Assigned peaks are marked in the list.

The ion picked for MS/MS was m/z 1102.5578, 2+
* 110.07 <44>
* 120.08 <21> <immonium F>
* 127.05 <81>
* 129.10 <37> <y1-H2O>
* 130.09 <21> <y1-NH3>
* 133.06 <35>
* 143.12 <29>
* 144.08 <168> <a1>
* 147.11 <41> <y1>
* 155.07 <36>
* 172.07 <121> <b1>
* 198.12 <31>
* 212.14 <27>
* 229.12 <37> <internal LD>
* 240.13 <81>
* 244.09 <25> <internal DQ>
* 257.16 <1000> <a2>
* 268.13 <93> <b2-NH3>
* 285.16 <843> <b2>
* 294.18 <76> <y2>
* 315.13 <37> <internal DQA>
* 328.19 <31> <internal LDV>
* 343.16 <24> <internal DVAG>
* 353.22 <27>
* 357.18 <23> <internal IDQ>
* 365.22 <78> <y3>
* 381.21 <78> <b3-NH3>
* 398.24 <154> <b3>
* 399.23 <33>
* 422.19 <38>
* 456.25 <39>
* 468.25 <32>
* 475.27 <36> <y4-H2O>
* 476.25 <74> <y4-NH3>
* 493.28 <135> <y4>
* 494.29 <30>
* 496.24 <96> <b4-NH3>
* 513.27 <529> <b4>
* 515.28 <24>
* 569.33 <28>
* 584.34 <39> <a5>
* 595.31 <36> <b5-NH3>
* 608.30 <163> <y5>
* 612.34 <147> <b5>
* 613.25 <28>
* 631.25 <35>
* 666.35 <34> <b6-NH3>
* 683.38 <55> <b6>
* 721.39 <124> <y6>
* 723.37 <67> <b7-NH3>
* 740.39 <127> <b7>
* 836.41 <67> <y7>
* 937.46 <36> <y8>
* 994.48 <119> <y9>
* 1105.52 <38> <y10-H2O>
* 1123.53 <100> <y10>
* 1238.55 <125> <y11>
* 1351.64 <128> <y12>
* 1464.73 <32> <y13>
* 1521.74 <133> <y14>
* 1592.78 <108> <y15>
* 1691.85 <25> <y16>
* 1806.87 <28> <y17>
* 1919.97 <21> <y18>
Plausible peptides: {"(+57.02)-NILDVAGLLDEGTDIDQAFK": "60%", "none of these": "40%"}
Observed mass: 2203.101 Da

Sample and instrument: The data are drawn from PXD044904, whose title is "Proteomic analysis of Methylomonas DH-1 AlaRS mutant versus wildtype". The sample derives from Methylomonas sp. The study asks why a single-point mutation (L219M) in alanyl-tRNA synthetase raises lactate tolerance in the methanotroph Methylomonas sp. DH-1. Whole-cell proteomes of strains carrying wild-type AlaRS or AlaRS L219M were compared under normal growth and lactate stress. The sample: strain: DH-1; material: cells; medium: nitrate mineral salts medium with 20% methane. Cleavage enzyme: trypsin. Fragmentation by HCD; spectra measured on Q Exactive Plus.